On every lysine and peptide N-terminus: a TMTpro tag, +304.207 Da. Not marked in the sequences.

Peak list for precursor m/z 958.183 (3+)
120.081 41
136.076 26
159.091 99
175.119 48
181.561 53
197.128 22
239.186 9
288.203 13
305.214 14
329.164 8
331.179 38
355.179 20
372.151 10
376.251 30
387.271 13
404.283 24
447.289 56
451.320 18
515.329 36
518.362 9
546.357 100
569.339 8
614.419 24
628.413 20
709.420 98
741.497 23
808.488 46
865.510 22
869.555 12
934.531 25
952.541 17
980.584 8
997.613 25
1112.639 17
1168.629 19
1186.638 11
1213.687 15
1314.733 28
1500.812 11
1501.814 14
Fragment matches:
ion	m/z
y1+	175.119
y2+	288.203
y3+	387.271
y4+	515.329
y5+	628.413
y6+	741.497
y7+	869.555
y8+	997.613
y9+	1112.639
y10+	1213.687
y11+	1314.733
y12+	1500.812
b1+	376.251
b2+	447.289
b3+	546.357
b4+	709.420
b5+	808.488
b6+	865.510
b7+	952.541
b9+	1186.638
y8-NH3+	980.584
b7-H2O+	934.531
b9-H2O+	1168.629
a3+	518.362
internal DQQ	372.151
F immonium	120.081
Y immonium	136.076
W immonium	159.091
whole tag	305.214
y12+ 13C	1501.814
Proposed peptide: AAVYVGSFSWWTTDQQLIQVIR - near certain
Mods: only the fixed ones | Calculated mass: 2871.5244 Da | Matched intensity: 80% | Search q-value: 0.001 | Protein: Cleavage and polyadenylation specificity factor subunit 7 (CPSF7, Q8N684) | Organism: Homo sapiens | Measured neutral mass: 2871.527 Da

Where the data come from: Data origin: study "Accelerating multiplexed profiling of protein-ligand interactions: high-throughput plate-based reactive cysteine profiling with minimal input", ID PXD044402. In terms of species, the sample is from Homo sapiens. The sample was digested using trypsin. Fragment spectra were generated by HCD and measured on Orbitrap Eclipse.